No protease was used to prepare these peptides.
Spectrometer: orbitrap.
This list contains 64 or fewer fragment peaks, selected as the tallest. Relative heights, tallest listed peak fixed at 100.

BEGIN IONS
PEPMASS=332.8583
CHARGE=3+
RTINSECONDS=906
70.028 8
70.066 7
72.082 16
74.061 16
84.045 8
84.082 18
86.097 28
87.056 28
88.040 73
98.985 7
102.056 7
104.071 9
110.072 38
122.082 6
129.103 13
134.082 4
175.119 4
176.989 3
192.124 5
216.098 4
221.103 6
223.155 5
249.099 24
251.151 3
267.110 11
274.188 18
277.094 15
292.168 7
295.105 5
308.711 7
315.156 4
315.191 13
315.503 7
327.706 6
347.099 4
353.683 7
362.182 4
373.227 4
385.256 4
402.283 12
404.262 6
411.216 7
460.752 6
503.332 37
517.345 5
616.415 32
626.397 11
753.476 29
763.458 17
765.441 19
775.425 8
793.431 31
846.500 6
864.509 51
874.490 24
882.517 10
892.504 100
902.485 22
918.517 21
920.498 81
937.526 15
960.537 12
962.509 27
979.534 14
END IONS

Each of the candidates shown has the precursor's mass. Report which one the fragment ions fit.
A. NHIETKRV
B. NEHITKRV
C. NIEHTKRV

NEHITKRV, option B. Matched b and y fragment ions: 5 for A, 7 for B and 4 for C.

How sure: very high, 99%
Peaks accounted for:
274.188 y2
402.283 y3
503.332 y4
616.415 y5
308.711 y5²⁺
753.476 y6
882.517 y7
385.256 y3-NH3
864.509 y7-H2O
353.683 b6-NH3²⁺
87.056 a1
216.098 a2
72.082 immonium V
74.061 immonium T
84.045 immonium E-H2O
84.082 immonium K-NH3
86.097 immonium L/I
102.056 immonium E
110.072 immonium H